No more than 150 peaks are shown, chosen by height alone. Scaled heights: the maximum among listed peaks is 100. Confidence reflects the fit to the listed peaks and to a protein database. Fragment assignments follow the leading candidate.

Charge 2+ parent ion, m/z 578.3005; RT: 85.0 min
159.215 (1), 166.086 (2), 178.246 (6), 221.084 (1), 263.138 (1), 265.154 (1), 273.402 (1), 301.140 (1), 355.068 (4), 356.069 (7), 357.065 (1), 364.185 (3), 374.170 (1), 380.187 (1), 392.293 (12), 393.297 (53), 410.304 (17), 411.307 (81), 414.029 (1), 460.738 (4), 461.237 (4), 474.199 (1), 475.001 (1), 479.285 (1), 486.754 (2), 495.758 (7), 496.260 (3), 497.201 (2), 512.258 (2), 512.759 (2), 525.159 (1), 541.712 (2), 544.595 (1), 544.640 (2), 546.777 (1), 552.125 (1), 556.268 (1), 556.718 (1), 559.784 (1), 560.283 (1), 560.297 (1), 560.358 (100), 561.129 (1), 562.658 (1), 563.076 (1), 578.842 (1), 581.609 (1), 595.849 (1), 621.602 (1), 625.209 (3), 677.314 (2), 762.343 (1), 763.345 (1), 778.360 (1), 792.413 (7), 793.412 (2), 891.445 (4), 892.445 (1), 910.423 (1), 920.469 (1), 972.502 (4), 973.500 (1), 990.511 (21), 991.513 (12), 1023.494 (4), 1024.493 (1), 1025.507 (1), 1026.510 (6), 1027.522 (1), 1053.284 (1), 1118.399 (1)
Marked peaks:
  166.09 y1 +F
  265.15 y2 +V
  479.29 y4 +TL
  792.41 y7 +PTD
  263.14 b2 +VY
  364.19 b3 +T
  677.31 b6 +PTD
  778.36 b7 +T
  891.45 b8 +L
  990.51 b9 +V
  972.50 b9-H2O
  793.41 y7 isotope
  892.45 b8 isotope
  973.50 b9-H2O isotope
  991.51 b9 isotope
Top candidate: VYTPTDTLVF (fairly confident)
Mods: none | Chemical formula: C55H82N10O17 | Theoretical neutral mass: 1154.5859 Da | Error: +0.4 ppm | From protein: Lysine-specific demethylase 2A (KDM2A, Q9Y2K7) | Species: Homo sapiens | Precursor neutral mass: 1154.586 Da | Order not shown by the fragments: V1-Y2, P4-D6

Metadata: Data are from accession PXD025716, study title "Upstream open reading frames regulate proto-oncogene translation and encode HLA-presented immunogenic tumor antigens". The sample was prepared from Homo sapiens. Conditions of this sample: material: CD34-enriched hematopoietic progenitor cells from mobilized blood; clinical group: benign (no hematological malignancy); extract: HLA class I peptides (W6/32 immunoaffinity); method: nano-LC-MS/MS, Orbitrap Fusion Lumos, CID, positive. These peptides were analyzed without prior protease digestion. The method of fragmentation was CID.